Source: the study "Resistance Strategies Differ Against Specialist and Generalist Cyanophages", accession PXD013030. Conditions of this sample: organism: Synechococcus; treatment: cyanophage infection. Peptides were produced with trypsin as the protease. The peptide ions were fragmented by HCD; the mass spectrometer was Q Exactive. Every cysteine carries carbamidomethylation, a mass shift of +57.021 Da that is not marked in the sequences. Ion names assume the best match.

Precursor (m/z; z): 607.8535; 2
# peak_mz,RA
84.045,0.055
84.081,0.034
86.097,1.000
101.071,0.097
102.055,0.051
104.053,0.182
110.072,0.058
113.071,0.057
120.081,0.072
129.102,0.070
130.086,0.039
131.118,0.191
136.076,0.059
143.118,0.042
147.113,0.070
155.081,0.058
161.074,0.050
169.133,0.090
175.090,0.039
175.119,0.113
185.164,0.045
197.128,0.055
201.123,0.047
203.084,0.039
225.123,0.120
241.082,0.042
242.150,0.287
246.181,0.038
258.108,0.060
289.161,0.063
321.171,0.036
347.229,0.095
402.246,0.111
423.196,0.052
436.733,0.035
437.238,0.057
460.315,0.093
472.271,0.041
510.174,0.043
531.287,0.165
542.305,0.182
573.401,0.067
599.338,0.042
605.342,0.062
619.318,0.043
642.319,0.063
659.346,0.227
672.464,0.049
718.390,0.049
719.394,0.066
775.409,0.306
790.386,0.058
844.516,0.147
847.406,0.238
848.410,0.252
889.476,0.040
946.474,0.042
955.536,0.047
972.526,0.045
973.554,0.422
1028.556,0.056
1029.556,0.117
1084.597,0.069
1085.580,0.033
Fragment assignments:
- 147.113: y1+ +K
- 246.181: y2+ +V
- 347.229: y3+ +T
- 460.315: y4+ +L
- 573.401: y5+ +I
- 672.464: y6+ +V
- 844.516: y8+ +GD
- 973.554: y9+ +E
- 242.150: b2+ +IQ
- 642.319: b6+
- 129.102: y1-H2O+
- 130.086: y1-NH3+
- 955.536: y9-H2O+
- 1084.597: y10-NH3+
- 542.305: y10-H2O++
- 225.123: b2-NH3+
- 599.338: precursor-NH3++
- 201.123: internal TV
- 258.108: internal QE
- 84.045: Imm-E-H2O
- 84.081: Imm-K-NH3
- 86.097: Imm-L/I
- 101.071: Imm-Q
- 102.055: Imm-E
Best match: IQEGDVILTVK
Probability: 99%
Next best: none
Chemical formula: C54H95N13O18
Error: +0.5 ppm
Explained intensity: 49%
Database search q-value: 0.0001
Precursor neutral mass: 1213.692 Da
Order not shown by the fragments: I1-Q2, G4-D5
Likely interfering peptide: LGDHPVVGPVGMQELNR (3+), giving y1+ 175.119, y2+ 289.161, y3+ 402.246, b4+ 423.196, y4+ 531.287, b6+ 619.318, y5+ 659.346, b7+ 718.390, b8+ 775.409, y6+ 790.386, y7+ 847.406, y8+ 946.474, b11+ 1028.556